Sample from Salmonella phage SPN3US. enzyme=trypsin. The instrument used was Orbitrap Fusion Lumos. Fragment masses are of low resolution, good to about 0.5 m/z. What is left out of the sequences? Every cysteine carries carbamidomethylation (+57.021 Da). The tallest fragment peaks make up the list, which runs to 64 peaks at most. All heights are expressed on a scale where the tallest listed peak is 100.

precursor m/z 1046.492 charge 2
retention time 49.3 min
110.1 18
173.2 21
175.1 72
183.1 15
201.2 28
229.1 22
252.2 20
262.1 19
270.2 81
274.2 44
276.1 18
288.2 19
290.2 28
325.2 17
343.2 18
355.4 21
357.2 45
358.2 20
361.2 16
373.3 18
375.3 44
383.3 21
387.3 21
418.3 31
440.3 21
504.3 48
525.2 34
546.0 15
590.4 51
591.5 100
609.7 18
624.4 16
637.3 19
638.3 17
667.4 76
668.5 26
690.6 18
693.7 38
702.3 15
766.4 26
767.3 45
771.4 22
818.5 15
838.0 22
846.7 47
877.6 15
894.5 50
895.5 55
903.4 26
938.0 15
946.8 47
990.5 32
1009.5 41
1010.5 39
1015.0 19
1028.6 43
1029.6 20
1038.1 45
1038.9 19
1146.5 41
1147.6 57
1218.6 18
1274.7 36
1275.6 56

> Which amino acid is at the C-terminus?
R (arginine).

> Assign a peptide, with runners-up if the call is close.
#1 LSSLCEQGAHDQVYETVR 0.99

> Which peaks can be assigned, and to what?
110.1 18 [H immonium]
173.2 21 [a2]
175.1 72 [y1]
183.1 15 [b2-H2O]
201.2 28 [b2]
229.1 22 [?]
252.2 20 [?]
262.1 19 [?]
270.2 81 [b3-H2O]
274.2 44 [y2]
276.1 18 [?]
288.2 19 [b3]
290.2 28 [?]
325.2 17 [?]
343.2 18 [?]
355.4 21 [?]
357.2 45 [?]
358.2 20 [?]
361.2 16 [?]
373.3 18 [a4]
375.3 44 [y3]
383.3 21 [b4-H2O]
387.3 21 [?]
418.3 31 [?]
440.3 21 [?]
504.3 48 [y4]
525.2 34 [?]
546.0 15 [?]
590.4 51 [?]
591.5 100 [?]
609.7 18 [y10^2]
624.4 16 [?]
637.3 19 [?]
638.3 17 [?]
667.4 76 [y5]
668.5 26 [y5 13C]
690.6 18 [b6]
693.7 38 [?]
702.3 15 [?]
766.4 26 [y6]
767.3 45 [?]
771.4 22 [?]
818.5 15 [b7]
838.0 22 [?]
846.7 47 [y14^2]
877.6 15 [?]
894.5 50 [y7]
895.5 55 [?]
903.4 26 [?]
938.0 15 [?]
946.8 47 [y16^2]
990.5 32 [?]
1009.5 41 [y8]
1010.5 39 [?]
1015.0 19 [?]
1028.6 43 [?]
1029.6 20 [?]
1038.1 45 [?]
1038.9 19 [?]
1146.5 41 [y9]
1147.6 57 [?]
1218.6 18 [?]
1274.7 36 [y11]
1275.6 56 [?]

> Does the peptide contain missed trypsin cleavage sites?
No missed sites.

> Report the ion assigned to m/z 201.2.
For m/z 201.2, the assignment is b2: the first 2 residues (LS), charge 1+.

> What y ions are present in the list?
y1, y2, y3, y4, y5, y6, y7, y8, y9, y10, y11, y14 and y16.

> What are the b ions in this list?
b2, b3, b6 and b7.